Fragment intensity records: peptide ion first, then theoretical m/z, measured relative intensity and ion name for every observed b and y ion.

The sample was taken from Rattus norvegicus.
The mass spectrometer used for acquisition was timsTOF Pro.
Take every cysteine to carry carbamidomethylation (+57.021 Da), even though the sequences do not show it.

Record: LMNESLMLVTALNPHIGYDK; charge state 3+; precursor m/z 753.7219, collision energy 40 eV
245.132 29 "b2"
262.140 12 "y2"
359.175 23 "b3"
366.687 10 "y6 2+"
415.214 11 "y7 2+"
425.203 14 "y3"
472.235 7 "y8 2+"
482.225 39 "y4"
488.217 21 "b4"
528.777 20 "y9 2+"
564.296 11 "y10 2+"
575.249 46 "b5"
595.309 28 "y5"
614.820 44 "y11 2+"
664.354 22 "y12 2+"
688.333 41 "b6"
720.896 15 "y13 2+"
732.367 13 "y6"
786.416 14 "y14 2+"
819.374 18 "b7"
829.420 100 "y7"
842.958 16 "y15 2+"
886.474 17 "y16 2+"
889.471 1 "b16 2+"
932.458 18 "b8"
943.463 31 "y8"
950.995 7 "y17 2+"
999.513 5 "b18 2+"
1008.017 22 "y18 2+"
1031.526 6 "b9"
1056.547 25 "y9"
1057.026 7 "b19 2+"
1073.537 6 "y19 2+"
1127.584 23 "y10"
1203.611 1 "b11"
1228.632 27 "y11"
1327.700 23 "y12"
1440.785 11 "y13"
1571.825 8 "y14"
1684.909 2 "y15"

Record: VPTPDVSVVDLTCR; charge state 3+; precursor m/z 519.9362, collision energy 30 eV
436.197 75 "y3"
549.281 46 "y4"
664.308 62 "y5"
696.356 25 "b7"
763.377 100 "y6"
862.445 42 "y7"
949.477 50 "y8"

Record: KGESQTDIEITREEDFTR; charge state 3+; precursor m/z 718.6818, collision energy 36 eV
276.167 45 "y2"
423.235 41 "y3"
538.262 27 "y4"
551.275 14 "b10 2+"
583.794 51 "y9 2+"
704.857 37 "y11 2+"
744.370 48 "b13 2+"
746.332 30 "b7"
762.370 37 "y12 2+"
812.894 5 "y13 2+"
859.416 20 "b8"
866.405 42 "b15 2+"
876.924 72 "y14 2+"
920.440 100 "y15 2+"
984.961 83 "y16 2+"
988.458 24 "b9"
990.463 42 "b17 2+"
1013.472 42 "y17 2+"
1166.580 6 "y9"

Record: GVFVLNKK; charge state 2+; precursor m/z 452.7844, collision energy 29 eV
275.208 42 "y2"
304.166 76 "b3"
389.251 38 "y3"
502.335 72 "y4"
516.318 18 "b5"
601.403 55 "y5"
630.361 33 "b6"
748.472 100 "y6"
758.456 46 "b7"

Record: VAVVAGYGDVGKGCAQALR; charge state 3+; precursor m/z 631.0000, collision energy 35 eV
270.181 46 "b3"
369.250 59 "b4"
440.287 18 "b5"
452.245 55 "y8 2+"
480.756 60 "y9 2+"
530.290 36 "y10 2+"
587.804 100 "y11 2+"
616.314 51 "y12 2+"
697.846 74 "y13 2+"
718.366 29 "y6"
726.357 86 "y14 2+"
761.875 68 "y15 2+"
775.388 33 "y7"
811.409 52 "y16 2+"
860.944 57 "y17 2+"
896.462 81 "y18 2+"
903.483 27 "y8"
960.504 81 "y9"
1059.573 47 "y10"
1174.600 30 "y11"
1231.621 29 "y12"

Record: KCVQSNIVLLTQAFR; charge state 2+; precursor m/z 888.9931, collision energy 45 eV
388.201 39 "b3"
603.292 24 "b5"
717.335 75 "b6"
735.415 55 "y6"
830.419 67 "b7"
848.499 47 "y7"
929.487 65 "b8"
947.567 100 "y8"
1042.571 91 "b9"
1060.651 50 "y9"
1155.655 41 "b10"
1174.694 61 "y10"
1261.726 51 "y11"

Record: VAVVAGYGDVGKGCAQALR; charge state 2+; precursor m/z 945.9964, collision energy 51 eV
270.181 100 "b3"
369.250 63 "b4"
440.287 85 "b5"
497.308 11 "b6"
558.336 11 "y5"
660.372 49 "b7"
718.366 66 "y6"
775.388 89 "y7"
832.420 66 "b9"
903.483 66 "y8"
960.504 18 "y9"
1059.573 21 "y10"
1116.605 19 "b12"
1174.600 62 "y11"
1231.621 11 "y12"
1394.685 57 "y13"
1451.706 22 "y14"

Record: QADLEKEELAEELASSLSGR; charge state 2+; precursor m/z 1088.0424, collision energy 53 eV
557.257 100 "b5"
606.321 64 "y6"
677.358 61 "y7"
685.352 14 "b6"
790.442 62 "y8"
919.484 31 "y9"
943.437 37 "b8"
1048.527 66 "y10"
1056.521 14 "b9"
1119.564 18 "y11"
1127.558 60 "b10"
1232.648 10 "y12"
1256.600 29 "b11"
1385.643 47 "b12"
1490.733 51 "y14"
1618.828 28 "y15"

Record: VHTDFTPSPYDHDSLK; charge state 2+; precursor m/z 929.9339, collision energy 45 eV
599.315 51 "y5"
600.278 100 "b5"
701.325 41 "b6"
714.342 33 "y6"
798.378 7 "b7"
877.405 73 "y7"
974.458 45 "y8"
1158.543 48 "y10"
1259.590 46 "y11"
1521.686 37 "y13"
1622.733 15 "y14"

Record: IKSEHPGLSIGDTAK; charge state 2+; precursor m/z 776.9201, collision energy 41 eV
595.320 51 "b5"
692.373 35 "b6"
804.446 27 "y8"
862.478 100 "b8"
949.510 34 "b9"
958.520 34 "y10"
1095.579 29 "y11"
1119.616 34 "b11"
1224.622 21 "y12"
1234.643 8 "b12"

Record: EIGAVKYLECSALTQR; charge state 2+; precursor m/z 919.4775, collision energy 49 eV
371.193 100 "b4"
404.225 74 "y3"
470.261 78 "b5"
517.309 54 "y4"
588.346 63 "y5"
598.356 74 "b6"
675.378 53 "y6"
761.419 37 "b7"
835.409 89 "y7"
964.452 27 "y8"
1003.546 38 "b9"
1077.536 68 "y9"
1240.599 51 "y10"
1321.646 36 "b12"
1368.694 30 "y11"

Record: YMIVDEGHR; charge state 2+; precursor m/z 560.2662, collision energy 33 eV
369.199 33 "y3"
408.195 59 "b3"
498.242 34 "y4"
613.269 100 "y5"
712.337 60 "y6"
825.421 94 "y7"
956.462 16 "y8"

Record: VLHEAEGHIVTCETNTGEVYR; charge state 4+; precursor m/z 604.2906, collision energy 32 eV
213.160 28 "b2"
338.182 22 "y2"
350.219 12 "b3"
419.706 19 "y7 2+"
437.214 59 "b8 2+"
437.251 29 "y3"
479.261 20 "b4"
493.756 79 "b9 2+"
543.291 28 "b10 2+"
550.298 18 "b5"
566.293 80 "y4"
593.814 46 "b11 2+"
623.315 100 "y5"
673.830 23 "b12 2+"
679.341 23 "b6"
724.362 57 "y6"
736.362 28 "b7"
738.351 7 "b13 2+"
788.875 26 "b14 2+"
838.405 23 "y7"
845.896 17 "b15 2+"
873.421 3 "b8"
939.453 13 "y8"
986.505 17 "b9"
1085.574 17 "b10"
1186.621 10 "b11"
1475.695 3 "b13"

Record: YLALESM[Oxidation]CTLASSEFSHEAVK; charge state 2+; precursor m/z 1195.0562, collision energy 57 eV
348.192 100 "b3"
670.352 67 "y6"
817.420 79 "y7"
824.386 20 "b7"
1033.495 24 "y9"
1120.527 19 "y10"
1191.564 67 "y11"
1198.548 53 "b10"
1405.696 31 "y13"